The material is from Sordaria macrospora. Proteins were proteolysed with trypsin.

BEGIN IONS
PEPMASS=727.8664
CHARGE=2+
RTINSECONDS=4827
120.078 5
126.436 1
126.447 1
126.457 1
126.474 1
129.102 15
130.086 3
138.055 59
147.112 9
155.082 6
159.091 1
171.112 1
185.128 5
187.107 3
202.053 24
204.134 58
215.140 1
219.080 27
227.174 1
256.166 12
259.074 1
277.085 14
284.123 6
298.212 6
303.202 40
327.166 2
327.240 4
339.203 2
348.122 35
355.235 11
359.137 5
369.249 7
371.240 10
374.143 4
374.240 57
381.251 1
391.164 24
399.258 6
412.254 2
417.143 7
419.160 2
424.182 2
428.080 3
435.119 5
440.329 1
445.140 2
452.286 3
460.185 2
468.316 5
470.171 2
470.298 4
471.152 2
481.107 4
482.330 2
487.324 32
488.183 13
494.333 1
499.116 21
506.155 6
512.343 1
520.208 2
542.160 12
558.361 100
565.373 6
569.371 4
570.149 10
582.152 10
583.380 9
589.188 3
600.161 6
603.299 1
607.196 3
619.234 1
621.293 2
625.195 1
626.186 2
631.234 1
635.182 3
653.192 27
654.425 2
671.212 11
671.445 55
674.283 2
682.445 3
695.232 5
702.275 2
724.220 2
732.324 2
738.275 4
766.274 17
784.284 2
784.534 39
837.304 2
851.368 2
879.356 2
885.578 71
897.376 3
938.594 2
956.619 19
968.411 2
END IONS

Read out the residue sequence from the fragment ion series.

The precursor's neutral mass is 1453.718 Da, given m/z 727.8664 and charge 2+.

y ions, from the C-terminus, starting at water plus a proton (19.018):
y1 147.112: +128.094 = K
y2 204.134: +57.022 = G
y3 303.202: +99.068 = V
y4 374.240: +71.038 = A
y5 487.324: +113.084 = L/I
y6 558.361: +71.037 = A
y7 671.445: +113.084 = L/I
y8 784.534: +113.089 = L/I
y9 885.578: +101.044 = T
y10 956.619: +71.041 = A
Delta mass, final y ion to intact peptide (MH+): 498.11 = a gap of unknown composition

Starting from a proton (1.007), the b series reads from the N-terminus:
b2 219.080: +218.073 = a gap that could be A + M(+15.99), or M + S
b3 348.122: +129.042 = E
b4 499.116: +150.994 = C(+47.98)
b5 570.149: +71.033 = A
b7 784.284: +214.135 = a gap that could be L/I + T
b8 897.376: +113.092 = L/I
b9 968.411: +71.035 = A

That gives [218.073]EC(triox)ATLLALAVGK; these steps do not settle the rest. L is written for L/I.

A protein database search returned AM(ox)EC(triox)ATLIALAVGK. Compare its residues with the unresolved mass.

AM(ox) accounts for the 218.073 gap (calc. 218.073).
The whole peptide comes to 1453.716 Da, against 1453.718 measured.

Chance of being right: 90%
Fragment annotation: 558.36 (y6), 885.58 (y9), 204.13 (y2), 374.24 (y4), 671.45 (y7), 303.20 (y3), 784.53 (y8), 348.12 (b3), 487.32 (y5), 219.08 (b2), 653.19 (b6-H2O), 499.12 (b4), 956.62 (y10), 766.27 (b7-H2O), 129.10 (y1-H2O), 277.09 (internal M(ox)E), 542.16 (a5), 256.17 (internal ALA), 355.24 (internal ALAV), 570.15 (b5), 147.11 (y1), 369.25 (internal IALA), 399.26 (internal ATLI), 155.08 (b2-CH4SO), 284.12 (b3-CH4SO), 506.16 (b5-CH4SO), 298.21 (internal LIA), 435.12 (b4-CH4SO), 185.13 (internal IA), 470.30 (y5-NH3), 481.11 (b4-H2O), 130.09 (y1-NH3), 428.08 (internal M(ox)EC(triox)), 187.11 (y2-NH3), 897.38 (b8), 784.28 (b7), 968.41 (b9), 879.36 (b8-H2O), 227.17 (internal LI), 171.11 (internal AV), 215.14 (internal TL), 259.07 (internal M(ox)E-H2O)